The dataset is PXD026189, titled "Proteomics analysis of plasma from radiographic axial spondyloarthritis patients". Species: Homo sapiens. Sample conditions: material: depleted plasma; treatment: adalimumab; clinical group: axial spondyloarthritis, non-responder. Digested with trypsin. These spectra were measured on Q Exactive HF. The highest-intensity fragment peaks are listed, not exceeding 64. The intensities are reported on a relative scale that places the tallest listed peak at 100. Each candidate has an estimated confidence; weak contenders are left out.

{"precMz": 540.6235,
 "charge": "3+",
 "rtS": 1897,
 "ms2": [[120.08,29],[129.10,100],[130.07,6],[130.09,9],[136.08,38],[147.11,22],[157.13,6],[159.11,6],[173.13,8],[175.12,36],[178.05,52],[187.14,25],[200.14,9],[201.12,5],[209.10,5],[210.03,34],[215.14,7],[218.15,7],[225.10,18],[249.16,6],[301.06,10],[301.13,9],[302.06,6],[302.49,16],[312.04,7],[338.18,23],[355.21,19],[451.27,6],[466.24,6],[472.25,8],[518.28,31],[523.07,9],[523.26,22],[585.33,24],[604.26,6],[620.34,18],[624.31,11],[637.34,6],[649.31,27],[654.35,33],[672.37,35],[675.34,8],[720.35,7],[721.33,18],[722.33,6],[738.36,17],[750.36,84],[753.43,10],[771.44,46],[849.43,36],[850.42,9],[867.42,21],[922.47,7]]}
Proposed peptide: KGQGTLSVVTMYHAK
Posterior probability: 99%
Formula: C71H118N20O21S
Mass error: -0.9 ppm
Bond coverage: 10 of 14
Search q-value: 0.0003
Organism: Homo sapiens
Observed mass: 1618.849 Da
Order not fixed by the main ion series: K1-T5
Annotation: y1-H2O 129.10 | y1-NH3 130.09 | Y immonium 136.08 | y1 147.11 | int TL-CO 187.14 | y2-H2O 200.14 | y2-NH3 201.12 | int HA 209.10 | int TL 215.14 | y2 218.15 | int YH 301.13 | y3-NH3 338.18 | y3 355.21 | y8-NH3++ 466.24 | b5 472.25 | y4 518.28 | b6 585.33 | y5 649.31 | b7-H2O 654.35 | b7 672.37 | y6 750.36 | b8-H2O 753.43 | b8 771.44 | y7 849.43